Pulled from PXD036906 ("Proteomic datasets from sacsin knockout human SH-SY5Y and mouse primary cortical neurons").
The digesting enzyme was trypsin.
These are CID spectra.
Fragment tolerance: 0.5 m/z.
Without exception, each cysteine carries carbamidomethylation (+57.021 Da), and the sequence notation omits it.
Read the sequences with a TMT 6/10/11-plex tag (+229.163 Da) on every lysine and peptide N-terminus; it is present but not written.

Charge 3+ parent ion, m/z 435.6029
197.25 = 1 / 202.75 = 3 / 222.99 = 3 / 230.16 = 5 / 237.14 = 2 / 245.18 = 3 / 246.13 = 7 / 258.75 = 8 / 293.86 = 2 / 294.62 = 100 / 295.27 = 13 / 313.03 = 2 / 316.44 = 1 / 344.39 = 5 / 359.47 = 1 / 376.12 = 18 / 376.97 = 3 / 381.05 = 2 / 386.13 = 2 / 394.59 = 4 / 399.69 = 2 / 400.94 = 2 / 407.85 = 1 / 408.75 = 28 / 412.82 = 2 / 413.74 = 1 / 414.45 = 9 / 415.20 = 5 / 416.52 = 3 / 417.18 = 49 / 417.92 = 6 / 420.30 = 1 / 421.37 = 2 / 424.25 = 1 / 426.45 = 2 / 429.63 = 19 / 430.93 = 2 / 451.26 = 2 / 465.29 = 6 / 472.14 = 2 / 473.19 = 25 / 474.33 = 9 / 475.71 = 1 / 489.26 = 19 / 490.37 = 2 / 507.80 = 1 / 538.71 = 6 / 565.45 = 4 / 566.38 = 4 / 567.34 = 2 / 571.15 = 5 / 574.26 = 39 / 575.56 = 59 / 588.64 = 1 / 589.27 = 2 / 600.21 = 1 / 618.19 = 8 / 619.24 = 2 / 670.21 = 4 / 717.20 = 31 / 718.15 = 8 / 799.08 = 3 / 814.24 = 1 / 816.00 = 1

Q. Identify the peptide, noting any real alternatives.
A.
* RSDVELK: 99%

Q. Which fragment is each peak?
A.
b3 2+: 294.62
y1: 376.12
y1 13C: 376.97
b5 2+: 408.75
y5 2+: 417.18
prec-H2O 3+: 429.63
b6 2+: 465.29
b2: 473.19
b2 13C: 474.33
y2: 489.26
y2 13C: 490.37
b3-NH3: 571.15
y3: 618.19
y3 13C: 619.24
b4-NH3: 670.21
y4: 717.20
y4 13C: 718.15

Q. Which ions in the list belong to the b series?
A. b2, b3, b5 and b6.

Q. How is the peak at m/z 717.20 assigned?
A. m/z: 717.20 | Ion: y4 | Description: the last 4 residues (VELK), charge 1+